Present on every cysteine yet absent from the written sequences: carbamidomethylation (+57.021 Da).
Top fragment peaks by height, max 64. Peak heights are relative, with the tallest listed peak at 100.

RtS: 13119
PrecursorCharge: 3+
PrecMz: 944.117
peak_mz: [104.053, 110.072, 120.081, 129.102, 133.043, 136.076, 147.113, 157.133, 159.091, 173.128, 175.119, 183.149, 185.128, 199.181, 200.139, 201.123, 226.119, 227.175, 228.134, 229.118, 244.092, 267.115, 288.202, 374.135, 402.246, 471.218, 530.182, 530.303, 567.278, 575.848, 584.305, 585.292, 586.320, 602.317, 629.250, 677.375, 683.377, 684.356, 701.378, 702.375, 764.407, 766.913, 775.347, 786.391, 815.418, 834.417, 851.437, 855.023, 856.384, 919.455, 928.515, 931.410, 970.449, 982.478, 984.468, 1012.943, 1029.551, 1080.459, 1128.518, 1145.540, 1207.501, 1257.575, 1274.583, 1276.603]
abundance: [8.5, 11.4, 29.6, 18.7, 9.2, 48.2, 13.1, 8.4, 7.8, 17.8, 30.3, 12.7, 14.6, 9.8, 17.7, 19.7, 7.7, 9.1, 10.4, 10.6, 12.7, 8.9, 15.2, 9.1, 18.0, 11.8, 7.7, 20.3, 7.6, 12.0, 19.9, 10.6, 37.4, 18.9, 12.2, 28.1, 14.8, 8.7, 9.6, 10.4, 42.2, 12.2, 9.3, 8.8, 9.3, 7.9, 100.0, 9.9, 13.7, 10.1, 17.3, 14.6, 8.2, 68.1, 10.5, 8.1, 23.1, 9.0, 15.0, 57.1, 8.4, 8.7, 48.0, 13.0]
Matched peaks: 175.119 [y(1)] | 288.202 [y(2)] | 402.246 [y(3)] | 530.303 [y(4)] | 677.375 [y(5)] | 764.407 [y(6)] | 851.437 [y(7)] | 982.478 [y(8)] | 1145.540 [y(9)] | 1274.583 [y(10)] | 201.123 [b(2)] | 602.317 [b(6)] | 701.378 [b(7)] | 815.418 [b(8)] | 928.515 [b(9)] | 834.417 [y(7)-17] | 1128.518 [y(9)-17] | 471.218 [b(5)-18] | 584.305 [b(6)-18] | 585.292 [b(6)-17] | 683.377 [b(7)-18] | 684.356 [b(7)-17] | 173.128 [a(2)] | 200.139 [int. NL-28] | 228.134 [int. NL] | 229.118 [int. ID] | 244.092 [int. DQ] | 104.053 [imm. M] | 120.081 [imm. F] | 136.076 [imm. Y]
Peptide call: SLSSNLVNIDQN[Deamidated]GNVEYMSSFQNIR (leaning, 80%); SLSSNLVNIDQNGN[Deamidated]VEYMSSFQNIR (doubtful, 10%); SLSSNLVNIDQ[Deamidated]NGNVEYMSSFQNIR (doubtful, 5%)
Positional isomers that this scan does not fully resolve.
From protein: Serine/threonine-protein phosphatase with EF-hands 1 (PPEF1, O14829); Position in protein: 524-548; Taxon: Homo sapiens; Measured neutral mass: 2829.329 Da

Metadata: The sample originates from Homo sapiens. Recorded for this sample: material: ejaculated spermatozoa. The peptides result from digestion with trypsin. Peptide fragmentation: HCD.